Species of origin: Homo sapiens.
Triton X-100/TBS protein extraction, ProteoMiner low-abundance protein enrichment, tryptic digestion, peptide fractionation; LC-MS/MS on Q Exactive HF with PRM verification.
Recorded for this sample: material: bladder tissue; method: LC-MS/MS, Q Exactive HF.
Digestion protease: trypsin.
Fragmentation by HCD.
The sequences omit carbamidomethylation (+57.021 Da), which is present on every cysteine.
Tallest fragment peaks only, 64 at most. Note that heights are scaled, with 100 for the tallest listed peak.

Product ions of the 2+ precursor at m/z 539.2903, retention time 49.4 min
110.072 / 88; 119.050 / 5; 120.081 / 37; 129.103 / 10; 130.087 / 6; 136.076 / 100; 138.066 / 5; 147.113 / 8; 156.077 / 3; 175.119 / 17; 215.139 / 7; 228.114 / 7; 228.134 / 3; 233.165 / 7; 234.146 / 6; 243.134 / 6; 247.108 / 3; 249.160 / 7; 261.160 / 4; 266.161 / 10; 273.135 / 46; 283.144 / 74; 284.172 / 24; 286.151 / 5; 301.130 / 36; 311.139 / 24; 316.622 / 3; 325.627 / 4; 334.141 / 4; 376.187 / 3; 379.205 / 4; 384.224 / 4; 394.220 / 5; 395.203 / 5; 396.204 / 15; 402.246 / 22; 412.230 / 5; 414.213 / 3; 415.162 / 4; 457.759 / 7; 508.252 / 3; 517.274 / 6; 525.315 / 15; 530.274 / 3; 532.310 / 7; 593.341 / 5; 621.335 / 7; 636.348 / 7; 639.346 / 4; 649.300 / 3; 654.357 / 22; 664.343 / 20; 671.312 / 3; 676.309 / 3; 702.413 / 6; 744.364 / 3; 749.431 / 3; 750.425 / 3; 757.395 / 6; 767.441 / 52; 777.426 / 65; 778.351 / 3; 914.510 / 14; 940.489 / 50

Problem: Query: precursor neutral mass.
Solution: Applying (m/z − 1.00728) × 2 yields 1076.566 Da.

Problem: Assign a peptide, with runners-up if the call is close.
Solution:
  YFLELQHK [almost certain, 99%]

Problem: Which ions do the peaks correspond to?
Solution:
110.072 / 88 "immonium H"; 119.050 / 5 "unassigned"; 120.081 / 37 "immonium F"; 129.103 / 10 "y1-H2O"; 130.087 / 6 "y1-NH3"; 136.076 / 100 "immonium Y"; 138.066 / 5 "unassigned"; 147.113 / 8 "y1"; 156.077 / 3 "unassigned"; 175.119 / 17 "unassigned"; 215.139 / 7 "LE-CO internal"; 228.114 / 7 "unassigned"; 228.134 / 3 "unassigned"; 233.165 / 7 "FL-CO internal"; 234.146 / 6 "unassigned"; 243.134 / 6 "LE internal"; 247.108 / 3 "unassigned"; 249.160 / 7 "unassigned"; 261.160 / 4 "FL internal"; 266.161 / 10 "y2-H2O"; 273.135 / 46 "unassigned"; 283.144 / 74 "a2"; 284.172 / 24 "y2"; 286.151 / 5 "unassigned"; 301.130 / 36 "unassigned"; 311.139 / 24 "b2"; 316.622 / 3 "unassigned"; 325.627 / 4 "unassigned"; 334.141 / 4 "unassigned"; 376.187 / 3 "unassigned"; 379.205 / 4 "unassigned"; 384.224 / 4 "y6 2+"; 394.220 / 5 "y3-H2O"; 395.203 / 5 "y3-NH3"; 396.204 / 15 "unassigned"; 402.246 / 22 "unassigned"; 412.230 / 5 "y3"; 414.213 / 3 "unassigned"; 415.162 / 4 "unassigned"; 457.759 / 7 "y7 2+"; 508.252 / 3 "ELQH internal"; 517.274 / 6 "unassigned"; 525.315 / 15 "y4"; 530.274 / 3 "unassigned"; 532.310 / 7 "unassigned"; 593.341 / 5 "unassigned"; 621.335 / 7 "unassigned"; 636.348 / 7 "y5-H2O"; 639.346 / 4 "unassigned"; 649.300 / 3 "unassigned"; 654.357 / 22 "y5"; 664.343 / 20 "unassigned"; 671.312 / 3 "unassigned"; 676.309 / 3 "unassigned"; 702.413 / 6 "unassigned"; 744.364 / 3 "unassigned"; 749.431 / 3 "y6-H2O"; 750.425 / 3 "unassigned"; 757.395 / 6 "unassigned"; 767.441 / 52 "y6"; 777.426 / 65 "unassigned"; 778.351 / 3 "unassigned"; 914.510 / 14 "y7"; 940.489 / 50 "unassigned"